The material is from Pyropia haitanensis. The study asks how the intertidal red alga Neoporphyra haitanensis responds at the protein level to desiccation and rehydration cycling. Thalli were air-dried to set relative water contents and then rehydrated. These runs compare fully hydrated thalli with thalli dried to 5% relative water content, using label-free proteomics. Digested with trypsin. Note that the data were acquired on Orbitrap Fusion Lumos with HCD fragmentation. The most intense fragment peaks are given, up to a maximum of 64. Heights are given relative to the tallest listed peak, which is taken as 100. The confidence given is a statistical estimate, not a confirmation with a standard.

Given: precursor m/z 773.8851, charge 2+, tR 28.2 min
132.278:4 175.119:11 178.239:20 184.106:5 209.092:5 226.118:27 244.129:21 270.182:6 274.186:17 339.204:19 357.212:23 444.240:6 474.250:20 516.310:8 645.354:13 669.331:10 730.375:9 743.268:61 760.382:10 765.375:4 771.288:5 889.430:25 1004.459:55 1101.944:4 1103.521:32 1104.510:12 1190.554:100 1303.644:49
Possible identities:
* DKLSVDEDELEVR [0.99]
Formula: C64H107N17O27 | Precursor mass error: +2.2 ppm | Matched intensity: 72% | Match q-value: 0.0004 | From protein: Uncharacterized protein (I4F81_003334, A0ACC3BRW8)
Fragment matches:
175.119 y1
274.186 y2
516.310 y4
645.354 y5
760.382 y6
889.430 y7
1004.459 y8
1103.521 y9
1190.554 y10
1303.644 y11
244.129 b2
357.212 b3
444.240 b4
226.118 b2-H2O
339.204 b3-H2O
765.375 precursor-NH3²⁺